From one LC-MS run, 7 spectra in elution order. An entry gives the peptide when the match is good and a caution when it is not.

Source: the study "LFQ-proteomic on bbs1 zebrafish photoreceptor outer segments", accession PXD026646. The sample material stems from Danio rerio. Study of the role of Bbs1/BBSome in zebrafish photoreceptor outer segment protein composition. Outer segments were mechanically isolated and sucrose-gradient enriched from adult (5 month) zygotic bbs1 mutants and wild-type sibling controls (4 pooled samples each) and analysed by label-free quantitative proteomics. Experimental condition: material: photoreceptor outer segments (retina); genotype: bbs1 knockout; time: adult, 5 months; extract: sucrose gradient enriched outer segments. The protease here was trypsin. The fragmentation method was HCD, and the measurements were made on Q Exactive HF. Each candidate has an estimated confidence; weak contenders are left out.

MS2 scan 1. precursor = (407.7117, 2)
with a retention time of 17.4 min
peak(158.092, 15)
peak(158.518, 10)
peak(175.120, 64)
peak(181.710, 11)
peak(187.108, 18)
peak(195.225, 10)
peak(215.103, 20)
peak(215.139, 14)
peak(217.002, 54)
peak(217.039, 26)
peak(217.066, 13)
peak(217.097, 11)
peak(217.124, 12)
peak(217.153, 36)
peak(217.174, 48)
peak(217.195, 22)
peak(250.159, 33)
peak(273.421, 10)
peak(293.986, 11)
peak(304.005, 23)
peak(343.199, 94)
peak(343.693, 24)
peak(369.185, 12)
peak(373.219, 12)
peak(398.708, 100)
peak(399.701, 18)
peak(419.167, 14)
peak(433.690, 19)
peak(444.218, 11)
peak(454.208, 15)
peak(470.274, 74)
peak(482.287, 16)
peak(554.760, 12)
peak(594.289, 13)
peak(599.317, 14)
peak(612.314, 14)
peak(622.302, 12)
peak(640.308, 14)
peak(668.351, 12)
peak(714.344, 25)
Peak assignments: 158.092 [y1-NH3] | 175.120 [y1] | 187.108 [a2] | 215.103 [b2] | 373.219 [y3] | 470.274 [y4] | 599.317 [y5] | 714.344 [y6]
Likeliest peptide: VDEPPTR via the M+1 peak
Estimated probability: 99%
Mods: none | Elemental formula: C34H56N10O13 | Intensity explained: 24% | Bonds covered: 5 of 6 | Protein match: Electron transfer flavoprotein subunit beta (etfb, Q7ZV76)

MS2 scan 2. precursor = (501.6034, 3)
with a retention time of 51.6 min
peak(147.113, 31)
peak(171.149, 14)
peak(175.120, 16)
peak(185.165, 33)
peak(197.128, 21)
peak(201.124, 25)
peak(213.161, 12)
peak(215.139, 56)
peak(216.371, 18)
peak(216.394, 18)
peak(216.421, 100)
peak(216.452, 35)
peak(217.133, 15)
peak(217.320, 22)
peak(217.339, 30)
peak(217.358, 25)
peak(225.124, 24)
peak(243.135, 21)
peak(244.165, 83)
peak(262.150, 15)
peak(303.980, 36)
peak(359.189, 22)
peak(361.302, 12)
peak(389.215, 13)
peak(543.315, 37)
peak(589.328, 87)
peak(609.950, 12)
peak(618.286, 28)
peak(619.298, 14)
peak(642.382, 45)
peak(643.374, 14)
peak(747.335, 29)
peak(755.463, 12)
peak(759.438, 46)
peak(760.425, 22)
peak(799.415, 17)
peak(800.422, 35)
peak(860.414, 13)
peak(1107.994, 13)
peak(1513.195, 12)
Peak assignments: 147.113 [y1] | 244.165 [y2] | 359.189 [y3] | 543.315 [b5] | 618.286 [y5] | 642.382 [b6] | 747.335 [y6] | 755.463 [b7] | 860.414 [y7]
Likeliest peptide: KVESVVLEMQDPK via the M+1 peak
Estimated probability: 99%
Mods: none | Elemental formula: C65H112N16O22S | Intensity explained: 26% | Bonds covered: 7 of 12 | Protein match: Regulator of G-protein signaling 9 (rgs9b, A0A8M9PWJ6)

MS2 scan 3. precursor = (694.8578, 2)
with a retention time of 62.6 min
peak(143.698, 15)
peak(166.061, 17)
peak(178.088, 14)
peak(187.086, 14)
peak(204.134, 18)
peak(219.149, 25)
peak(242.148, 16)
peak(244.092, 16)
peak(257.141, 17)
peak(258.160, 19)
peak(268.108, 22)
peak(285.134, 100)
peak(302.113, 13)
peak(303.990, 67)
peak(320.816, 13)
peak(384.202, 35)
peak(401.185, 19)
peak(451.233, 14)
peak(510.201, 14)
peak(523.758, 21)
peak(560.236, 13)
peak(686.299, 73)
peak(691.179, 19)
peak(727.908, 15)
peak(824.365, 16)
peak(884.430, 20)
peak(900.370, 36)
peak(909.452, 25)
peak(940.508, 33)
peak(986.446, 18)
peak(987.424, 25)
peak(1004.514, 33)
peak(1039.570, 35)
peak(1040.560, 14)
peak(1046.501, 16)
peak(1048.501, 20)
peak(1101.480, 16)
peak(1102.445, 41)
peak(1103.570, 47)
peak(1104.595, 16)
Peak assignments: 257.141 [a2] | 285.134 [b2] | 384.202 [b3] | 940.508 [y8-CH4SO] | 1004.514 [y8] | 1103.570 [y9]
Likeliest peptide: FHVEITPM(ox)LER via the M+1 peak
Estimated probability: 30%
Other candidates: something unlisted (70%)

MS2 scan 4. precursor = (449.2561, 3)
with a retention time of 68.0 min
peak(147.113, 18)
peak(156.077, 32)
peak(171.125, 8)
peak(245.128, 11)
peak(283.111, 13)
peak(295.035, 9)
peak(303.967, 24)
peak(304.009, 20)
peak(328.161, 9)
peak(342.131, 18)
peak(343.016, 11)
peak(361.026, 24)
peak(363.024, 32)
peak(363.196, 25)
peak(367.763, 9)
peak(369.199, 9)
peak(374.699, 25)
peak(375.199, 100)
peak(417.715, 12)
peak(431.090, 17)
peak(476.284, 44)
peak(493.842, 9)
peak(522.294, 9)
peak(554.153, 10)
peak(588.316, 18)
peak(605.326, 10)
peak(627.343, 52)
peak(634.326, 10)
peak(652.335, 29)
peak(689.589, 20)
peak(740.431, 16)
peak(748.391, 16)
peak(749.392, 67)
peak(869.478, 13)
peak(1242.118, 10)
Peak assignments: 245.128 [y2-NH3] | 363.196 [y3] | 476.284 [y4] | 605.326 [y5] | 627.343 [b5] | 740.431 [b6] | 869.478 [b7]
Likeliest peptide: LRLEDLELTSR via the M+1 peak
Estimated probability: 90%
Mods: none | Elemental formula: C57H101N17O20 | Intensity explained: 23% | Bonds covered: 4 of 10 | Protein match: Zgc:152965 (mrps28, A0JME0)

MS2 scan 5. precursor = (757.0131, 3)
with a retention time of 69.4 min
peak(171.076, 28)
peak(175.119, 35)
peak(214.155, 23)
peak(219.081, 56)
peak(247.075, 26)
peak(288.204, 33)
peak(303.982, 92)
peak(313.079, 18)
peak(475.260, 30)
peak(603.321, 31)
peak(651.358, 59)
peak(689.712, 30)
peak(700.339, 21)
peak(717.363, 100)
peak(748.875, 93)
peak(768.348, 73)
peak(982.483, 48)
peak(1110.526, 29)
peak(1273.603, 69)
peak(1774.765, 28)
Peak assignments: 175.119 [y1] | 219.081 [a2] | 247.075 [b2] | 475.260 [y4] | 603.321 [y5] | 700.339 [y6-NH3] | 717.363 [y6]
Likeliest peptide: DMFNM(ox)KPEWENLNQSNVR via the M+1 peak
Estimated probability: 90%
Mods: oxidation on M5 | Elemental formula: C96H146N28O32S2 | Intensity explained: 32% | Bonds covered: 5 of 17 | Protein match: Solute carrier family 12 member 5b isoform X1 (slc12a5b, A0A8M3B534)

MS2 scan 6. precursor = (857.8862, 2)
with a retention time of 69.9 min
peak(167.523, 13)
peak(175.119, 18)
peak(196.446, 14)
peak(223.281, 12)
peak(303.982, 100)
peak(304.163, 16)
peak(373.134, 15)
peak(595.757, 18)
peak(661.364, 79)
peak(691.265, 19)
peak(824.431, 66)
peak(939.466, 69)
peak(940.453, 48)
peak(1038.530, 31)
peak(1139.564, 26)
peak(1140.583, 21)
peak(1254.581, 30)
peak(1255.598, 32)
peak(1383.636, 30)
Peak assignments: 175.119 [y1] | 304.163 [y2] | 373.134 [internal-QED] | 661.364 [y5] | 824.431 [y6] | 939.466 [y7] | 1038.530 [y8] | 1139.564 [y9] | 1254.581 [y10] | 1383.636 [y11]
Likeliest peptide: DSQEDTVDYPFIER via the M+1 peak
Estimated probability: 99%
Mods: none | Elemental formula: C74H108N18O29 | Intensity explained: 58% | Bonds covered: 9 of 13 | Protein match: AMP deaminase (ampd2a, A0A8M1REB8)

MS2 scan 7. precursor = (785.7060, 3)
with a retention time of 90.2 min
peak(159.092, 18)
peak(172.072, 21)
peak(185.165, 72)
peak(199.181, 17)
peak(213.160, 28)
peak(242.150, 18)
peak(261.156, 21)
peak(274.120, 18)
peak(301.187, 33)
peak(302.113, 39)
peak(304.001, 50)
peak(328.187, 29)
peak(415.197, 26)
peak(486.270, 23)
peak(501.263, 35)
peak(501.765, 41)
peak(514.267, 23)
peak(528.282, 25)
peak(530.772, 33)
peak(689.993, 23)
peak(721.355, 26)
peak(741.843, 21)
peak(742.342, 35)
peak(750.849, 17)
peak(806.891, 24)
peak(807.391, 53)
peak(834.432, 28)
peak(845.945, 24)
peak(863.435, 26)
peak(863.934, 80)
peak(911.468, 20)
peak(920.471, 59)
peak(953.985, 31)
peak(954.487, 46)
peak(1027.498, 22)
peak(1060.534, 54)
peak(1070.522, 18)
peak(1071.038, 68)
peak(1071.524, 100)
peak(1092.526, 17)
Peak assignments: 172.072 [b2] | 261.156 [y3] | 530.772 [y10 2+] | 721.355 [y7] | 834.432 [y8] | 845.945 [y15 2+] | 953.985 [y17 2+] | 954.487 [y17 2+ isotope] | 1027.498 [y18 2+] | 1060.534 [y10]
Likeliest peptide: GNEM(ox)SEVLRDFPELTMEVGGK via the M+1 peak
Estimated probability: 90%
Mods: oxidation on M4 | Elemental formula: C99H160N26O36S2 | Intensity explained: 23% | Bonds covered: 8 of 20